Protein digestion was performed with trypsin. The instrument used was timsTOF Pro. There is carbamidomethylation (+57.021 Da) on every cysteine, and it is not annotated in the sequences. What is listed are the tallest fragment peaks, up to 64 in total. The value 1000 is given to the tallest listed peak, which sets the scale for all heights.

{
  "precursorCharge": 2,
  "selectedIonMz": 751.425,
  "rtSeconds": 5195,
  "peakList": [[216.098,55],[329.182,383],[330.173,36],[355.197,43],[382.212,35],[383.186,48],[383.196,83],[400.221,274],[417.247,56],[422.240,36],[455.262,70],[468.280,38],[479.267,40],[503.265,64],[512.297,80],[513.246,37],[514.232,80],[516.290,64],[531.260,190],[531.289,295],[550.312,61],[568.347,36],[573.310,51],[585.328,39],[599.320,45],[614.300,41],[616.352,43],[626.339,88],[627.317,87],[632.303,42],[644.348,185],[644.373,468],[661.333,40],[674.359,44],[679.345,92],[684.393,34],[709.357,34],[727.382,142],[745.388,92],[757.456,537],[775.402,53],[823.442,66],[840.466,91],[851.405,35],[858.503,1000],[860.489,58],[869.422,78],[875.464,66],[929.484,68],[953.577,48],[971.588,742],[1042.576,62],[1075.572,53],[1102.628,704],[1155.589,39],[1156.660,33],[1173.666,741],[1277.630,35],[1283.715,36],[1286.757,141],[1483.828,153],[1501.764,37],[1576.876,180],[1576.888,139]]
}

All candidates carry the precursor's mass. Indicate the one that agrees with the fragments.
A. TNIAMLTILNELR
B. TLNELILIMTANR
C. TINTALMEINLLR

A
Matching the b and y ions to the spectrum gives 15 for A, 4 for B and 5 for C.

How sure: confident, 99%
Matched peaks: y3 (417.247) | y4 (531.289) | y5 (644.373) | y6 (757.456) | y7 (858.503) | y8 (971.588) | y9 (1102.628) | y10 (1173.666) | y11 (1286.757) | b2 (216.098) | b3 (329.182) | b4 (400.221) | b5 (531.260) | b6 (644.348) | b7 (745.388) | y8-H2O (953.577) | b4-H2O (382.212) | b4-NH3 (383.196) | b5-H2O (513.246) | b5-NH3 (514.232) | b6-H2O (626.339) | b6-NH3 (627.317) | b7-H2O (727.382) | b8-H2O (840.466) | a5 (503.265) | a6 (616.352)